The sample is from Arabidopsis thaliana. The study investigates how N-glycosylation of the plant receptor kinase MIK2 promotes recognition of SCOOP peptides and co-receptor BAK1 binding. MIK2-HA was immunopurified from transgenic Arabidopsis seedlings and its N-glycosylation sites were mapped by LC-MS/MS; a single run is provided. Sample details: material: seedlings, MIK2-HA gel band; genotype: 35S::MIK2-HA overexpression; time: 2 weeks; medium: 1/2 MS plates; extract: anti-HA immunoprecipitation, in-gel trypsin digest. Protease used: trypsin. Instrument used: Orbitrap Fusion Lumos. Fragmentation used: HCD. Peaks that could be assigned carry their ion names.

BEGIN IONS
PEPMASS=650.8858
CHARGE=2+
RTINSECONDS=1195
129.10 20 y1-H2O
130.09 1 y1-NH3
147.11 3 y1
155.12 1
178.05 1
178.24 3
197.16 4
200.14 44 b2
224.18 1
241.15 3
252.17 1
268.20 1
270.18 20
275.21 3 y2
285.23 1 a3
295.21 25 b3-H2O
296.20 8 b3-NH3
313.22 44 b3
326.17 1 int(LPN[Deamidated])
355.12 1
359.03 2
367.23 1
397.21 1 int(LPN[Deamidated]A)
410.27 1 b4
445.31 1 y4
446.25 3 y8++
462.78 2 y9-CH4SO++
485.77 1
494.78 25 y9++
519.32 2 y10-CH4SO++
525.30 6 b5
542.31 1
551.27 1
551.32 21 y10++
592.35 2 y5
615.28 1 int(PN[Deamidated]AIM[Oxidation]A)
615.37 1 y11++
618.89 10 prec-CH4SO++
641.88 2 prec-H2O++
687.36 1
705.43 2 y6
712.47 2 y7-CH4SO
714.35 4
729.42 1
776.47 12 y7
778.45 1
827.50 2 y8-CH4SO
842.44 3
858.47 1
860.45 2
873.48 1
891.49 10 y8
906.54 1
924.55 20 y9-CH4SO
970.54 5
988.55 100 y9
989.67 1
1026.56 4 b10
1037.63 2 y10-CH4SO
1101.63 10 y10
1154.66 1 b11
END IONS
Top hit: AKLPN[Deamidated]AIM[Oxidation]AVKK
Estimated confidence: 0.99
Mods: deamidation on N5 and oxidation on M8
Theoretical neutral mass: 1299.7584 Da
Share of listed intensity explained: 86%
Bond coverage: 10 of 11